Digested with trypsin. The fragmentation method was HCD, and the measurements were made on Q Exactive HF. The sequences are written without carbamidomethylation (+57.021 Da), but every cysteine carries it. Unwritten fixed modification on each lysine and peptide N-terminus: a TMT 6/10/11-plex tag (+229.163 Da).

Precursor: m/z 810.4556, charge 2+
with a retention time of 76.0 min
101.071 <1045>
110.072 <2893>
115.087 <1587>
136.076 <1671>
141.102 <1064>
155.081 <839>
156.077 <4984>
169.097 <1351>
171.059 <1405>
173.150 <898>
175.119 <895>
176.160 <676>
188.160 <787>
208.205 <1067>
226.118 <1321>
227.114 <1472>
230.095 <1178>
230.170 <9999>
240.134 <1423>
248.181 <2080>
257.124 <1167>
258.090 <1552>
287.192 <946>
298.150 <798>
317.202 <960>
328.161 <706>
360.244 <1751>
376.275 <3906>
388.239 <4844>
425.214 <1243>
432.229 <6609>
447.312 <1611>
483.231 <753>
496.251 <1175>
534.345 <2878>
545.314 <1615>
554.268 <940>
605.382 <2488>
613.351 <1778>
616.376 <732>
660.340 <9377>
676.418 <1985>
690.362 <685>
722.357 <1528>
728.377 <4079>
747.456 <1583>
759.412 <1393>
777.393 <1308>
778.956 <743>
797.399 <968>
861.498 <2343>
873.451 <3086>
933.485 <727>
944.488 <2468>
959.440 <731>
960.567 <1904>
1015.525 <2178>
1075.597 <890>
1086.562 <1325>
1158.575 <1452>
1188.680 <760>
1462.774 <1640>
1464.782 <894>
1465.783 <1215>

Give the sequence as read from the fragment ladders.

Given a precursor m/z of 810.4556 and a charge of 2+, the neutral mass equals 1618.897 Da.

We read the y series from the C-terminus, starting from water plus a proton (19.018):
y1 376.275: +357.257 = K(+229.16)
y2 447.312: +71.037 = A
y3 534.345: +87.033 = S
y4 605.382: +71.037 = A
y5 676.418: +71.036 = A
y6 747.456: +71.038 = A
y7 861.498: +114.042 = N
y8 960.567: +99.069 = V
y9 1075.597: +115.030 = D
y10 1188.680: +113.083 = L/I
What is left from the last y ion to MH+: 431.22 = a gap that fits A + M, or D + S, after taking off the terminal +229.16 (order open)

Take a proton (1.007) as the start and read the b series from the N-terminus:
b1 317.202: +316.195 = S with the terminal +229.16
b2 432.229: +115.027 = D
b3 545.314: +113.085 = L/I
b4 660.340: +115.026 = D
b5 759.412: +99.072 = V
b6 873.451: +114.039 = N
b7 944.488: +71.037 = A
b8 1015.525: +71.037 = A
b9 1086.562: +71.037 = A
Last b ion to whole peptide (MH+, less water): 515.33 = unidentified residues

We match the spectrum to SDIDVNAAASAK, calculated mass 1618.893 Da. The masses do not tell L from I, so that choice is not read from the ladders.

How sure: near certain
Ions assigned:
m/z 230.170: tag ion
m/z 257.124: internal-NAA
m/z 317.202: b1
m/z 328.161: internal-NAAA
m/z 376.275: y1
m/z 432.229: b2
m/z 447.312: y2
m/z 534.345: y3
m/z 545.314: b3
m/z 605.382: y4
m/z 660.340: b4
m/z 676.418: y5
m/z 747.456: y6
m/z 759.412: b5
m/z 861.498: y7
m/z 873.451: b6
m/z 944.488: b7
m/z 960.567: y8
m/z 1015.525: b8
m/z 1075.597: y9
m/z 1086.562: b9
m/z 1188.680: y10